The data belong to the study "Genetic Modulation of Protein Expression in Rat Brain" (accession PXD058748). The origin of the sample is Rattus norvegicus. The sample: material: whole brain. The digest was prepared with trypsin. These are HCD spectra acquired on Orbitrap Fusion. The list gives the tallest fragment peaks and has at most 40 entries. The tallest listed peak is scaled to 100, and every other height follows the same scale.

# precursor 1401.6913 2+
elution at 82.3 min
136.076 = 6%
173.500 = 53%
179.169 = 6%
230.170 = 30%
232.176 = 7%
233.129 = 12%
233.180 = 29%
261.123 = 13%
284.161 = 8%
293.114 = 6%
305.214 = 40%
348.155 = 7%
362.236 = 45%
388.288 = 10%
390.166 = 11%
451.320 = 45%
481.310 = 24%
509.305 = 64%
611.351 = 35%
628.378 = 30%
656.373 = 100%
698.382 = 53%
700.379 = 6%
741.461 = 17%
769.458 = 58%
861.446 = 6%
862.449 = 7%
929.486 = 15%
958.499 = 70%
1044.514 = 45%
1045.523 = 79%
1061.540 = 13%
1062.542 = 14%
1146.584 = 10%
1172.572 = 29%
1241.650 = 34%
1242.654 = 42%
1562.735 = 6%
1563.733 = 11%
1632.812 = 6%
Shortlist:
1) [TMTpro]-GFFIC[Carbamidomethyl]DQPYEPVSPYSC[Carbamidomethyl]K[TMTpro] | 99%
PTMs: a TMTpro tag on the N-terminus, carbamidomethylation on C5, carbamidomethylation on C17 and a TMTpro tag on K18
Chemical formula: C116[13C]14H190N24[15N]4O36S2
Calculated monoisotopic mass: 2801.3690 Da
Stretches of unproven order: P8-E10, P11-V12
Explained peaks: 136.076 (imm Y); 233.129 (internal PY-CO); 261.123 (internal PY); 284.161 (internal PVS); 293.114 (internal YE); 305.214 (cleaved tag); 348.155 (internal SPY); 362.236 (b1); 390.166 (internal PYE); 451.320 (y1); 481.310 (a2); 509.305 (b2); 611.351 (y2); 628.378 (a3); 656.373 (b3); 698.382 (y3); 741.461 (a4); 769.458 (b4); 861.446 (y4); 929.486 (b5); 958.499 (y5); 1044.514 (b6); 1045.523 (y6); 1172.572 (b7); 1241.650 (y8); 1242.654 (y8 iso1)